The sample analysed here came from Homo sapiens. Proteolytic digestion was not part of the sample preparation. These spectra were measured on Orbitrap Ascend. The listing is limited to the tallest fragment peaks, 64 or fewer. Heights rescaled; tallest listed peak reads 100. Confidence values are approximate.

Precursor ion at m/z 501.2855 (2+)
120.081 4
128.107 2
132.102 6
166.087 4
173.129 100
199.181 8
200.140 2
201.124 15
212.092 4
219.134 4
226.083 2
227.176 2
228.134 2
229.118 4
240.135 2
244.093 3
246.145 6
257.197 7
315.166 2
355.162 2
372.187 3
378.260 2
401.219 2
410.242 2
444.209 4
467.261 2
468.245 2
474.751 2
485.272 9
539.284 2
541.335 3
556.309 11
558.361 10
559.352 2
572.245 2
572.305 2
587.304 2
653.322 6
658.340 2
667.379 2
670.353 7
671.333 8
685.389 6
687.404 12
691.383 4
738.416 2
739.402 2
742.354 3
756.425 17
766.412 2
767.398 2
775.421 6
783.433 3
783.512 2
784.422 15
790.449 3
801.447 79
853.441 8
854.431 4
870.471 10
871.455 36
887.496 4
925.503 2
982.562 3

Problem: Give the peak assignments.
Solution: 132.102 [y1 +L]; 246.145 [y2 +N]; 558.361 [y5 +KLA]; 687.404 [y6 +E]; 801.447 [y7 +N]; 201.124 [b2 +SL]; 315.166 [b3 +N]; 444.209 [b4 +E]; 572.305 [b5 +K]; 685.389 [b6 +L]; 756.425 [b7 +A]; 870.471 [b8 +N]; 228.134 [y2-H2O]; 229.118 [y2-NH3]; 541.335 [y5-NH3]; 783.433 [y7-H2O]; 784.422 [y7-NH3]; 667.379 [b6-H2O]; 738.416 [b7-H2O]; 739.402 [b7-NH3]; 853.441 [b8-NH3]; 173.129 [a2]; 226.083 [NE-H2O internal]; 244.093 [NE internal]; 372.187 [NEK internal]; 485.272 [LNEK internal]

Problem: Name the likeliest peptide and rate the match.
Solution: SLNEKLANL (high)

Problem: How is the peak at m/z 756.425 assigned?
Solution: The ion at m/z 756.425 is b7, corresponding to the first 7 residues (SLNEKLA), charge 1+.

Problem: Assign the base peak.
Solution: The signal at m/z 173.129 is annotated a2: the first 2 residues (SL), charge 1+, minus CO.

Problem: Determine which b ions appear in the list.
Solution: b2, b3, b4, b5, b6, b7 and b8.

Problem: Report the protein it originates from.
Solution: Uveal autoantigen with coiled-coil domains and ankyrin repeats (UACA, Q9BZF9), residues 1242 to 1250.